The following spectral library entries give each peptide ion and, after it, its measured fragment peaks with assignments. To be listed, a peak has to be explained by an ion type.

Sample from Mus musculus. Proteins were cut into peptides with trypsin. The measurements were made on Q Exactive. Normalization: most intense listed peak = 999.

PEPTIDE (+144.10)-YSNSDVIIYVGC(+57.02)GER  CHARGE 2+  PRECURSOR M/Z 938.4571
133.043 110 imm. C(cam)
136.076 248 imm. Y
145.108 558 tag ion
158.092 89 y1-NH3
175.119 687 y1
280.177 208 a1
308.172 344 b1
328.187 78 internal DVI
344.157 86 y3-NH3
361.182 84 y3
404.141 65 internal SNSD
415.221 71 internal SDVI
503.208 78 y4-H2O
504.187 84 y4-NH3
509.249 120 b3
561.209 137 y5-NH3
578.228 213 y5
596.281 125 b4
660.281 68 y6-NH3
677.302 123 y6
693.298 80 b5-H2O
694.283 66 b5-NH3
711.307 999 b5
782.382 94 a6
810.375 409 b6
840.369 371 y7
923.462 199 b7
953.450 349 y8
1066.533 233 y9
1165.600 491 y10
1280.632 134 y11
1367.663 67 y12
1368.674 83 y12 isotope
1481.688 69 y13
1568.741 143 y14
Match confidence: 0.99

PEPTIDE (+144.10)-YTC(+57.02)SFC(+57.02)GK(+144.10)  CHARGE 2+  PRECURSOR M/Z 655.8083
133.043 119 imm. C(cam)
145.108 861 tag ion
280.177 167 a1
291.215 933 y1
308.173 368 b1
348.236 513 y2
409.220 74 b2
508.267 999 y3
569.250 88 b3
742.366 308 y5
902.397 278 y6
1003.445 431 y7
Match confidence: 0.99